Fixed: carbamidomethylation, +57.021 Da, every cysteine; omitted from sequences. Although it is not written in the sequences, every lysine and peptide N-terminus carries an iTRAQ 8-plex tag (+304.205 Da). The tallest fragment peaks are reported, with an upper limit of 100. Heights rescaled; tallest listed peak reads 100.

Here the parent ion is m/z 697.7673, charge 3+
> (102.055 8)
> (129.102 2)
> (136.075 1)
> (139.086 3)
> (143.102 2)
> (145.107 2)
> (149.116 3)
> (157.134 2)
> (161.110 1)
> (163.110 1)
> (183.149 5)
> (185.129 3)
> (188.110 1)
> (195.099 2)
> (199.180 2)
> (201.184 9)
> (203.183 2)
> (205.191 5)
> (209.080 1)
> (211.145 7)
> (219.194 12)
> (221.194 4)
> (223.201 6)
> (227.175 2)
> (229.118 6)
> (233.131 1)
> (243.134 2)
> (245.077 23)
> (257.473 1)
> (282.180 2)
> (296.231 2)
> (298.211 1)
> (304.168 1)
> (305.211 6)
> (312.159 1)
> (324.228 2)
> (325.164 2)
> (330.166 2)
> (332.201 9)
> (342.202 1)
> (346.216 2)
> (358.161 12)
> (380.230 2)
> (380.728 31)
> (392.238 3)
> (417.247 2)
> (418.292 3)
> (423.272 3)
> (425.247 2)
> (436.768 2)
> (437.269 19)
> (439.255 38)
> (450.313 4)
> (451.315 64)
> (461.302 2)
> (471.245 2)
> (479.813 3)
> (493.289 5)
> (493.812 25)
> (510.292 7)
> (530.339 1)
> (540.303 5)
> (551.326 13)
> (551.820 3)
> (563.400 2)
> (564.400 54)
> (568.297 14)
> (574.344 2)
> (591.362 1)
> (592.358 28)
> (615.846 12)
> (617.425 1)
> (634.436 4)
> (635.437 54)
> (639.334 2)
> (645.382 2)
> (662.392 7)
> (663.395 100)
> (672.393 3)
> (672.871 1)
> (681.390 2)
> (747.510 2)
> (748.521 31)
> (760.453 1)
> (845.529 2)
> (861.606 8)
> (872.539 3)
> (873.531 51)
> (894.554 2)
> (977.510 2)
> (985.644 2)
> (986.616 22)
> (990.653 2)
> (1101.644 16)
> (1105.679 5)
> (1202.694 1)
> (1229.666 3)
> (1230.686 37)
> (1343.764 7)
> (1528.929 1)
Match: STVAPLIDELLALK [0.99]
Calculated monoisotopic mass: 2090.2812 Da; Precursor mass error: -0.5 ppm; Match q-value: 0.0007; From protein: proline--tRNA ligase (PHATRDRAFT_43097, B7FQL7); Residues the ladder does not order: none
Peak annotations: 102.06 E immonium; 157.13 internal LA-CO; 183.15 internal PL-CO; 185.13 internal LA; 199.18 internal LI-CO; 211.15 internal PL; 227.18 internal LI; 229.12 internal ID; 243.13 internal EL; 245.08 internal DE; 282.18 internal APL; 298.21 internal LLA; 305.21 tag ion; 324.23 internal PLI; 342.20 internal LID; 358.16 internal IDE; 392.24 b1; 439.26 internal PLID; 451.32 y1; 471.25 internal LIDE; 493.29 b2; 564.40 y2; 568.30 internal PLIDE; 574.34 b3-H2O; 592.36 b3; 617.43 y3-H2O; 635.44 y3; 645.38 b4-H2O; 663.40 b4; 748.52 y4; 760.45 b5; 861.61 y5; 873.53 b6; 986.62 b7; 990.65 y6; 1101.64 b8; 1105.68 y7; 1202.69 a9; 1230.69 b9; 1343.76 b10

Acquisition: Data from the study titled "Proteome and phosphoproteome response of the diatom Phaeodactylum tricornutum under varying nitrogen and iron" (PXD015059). The sample material stems from Phaeodactylum tricornutum. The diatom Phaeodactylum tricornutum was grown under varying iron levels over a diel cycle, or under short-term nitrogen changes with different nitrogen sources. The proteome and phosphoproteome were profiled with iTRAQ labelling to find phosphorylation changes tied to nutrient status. Digestion enzyme: trypsin. The mass spectrometer was LTQ Orbitrap Velos.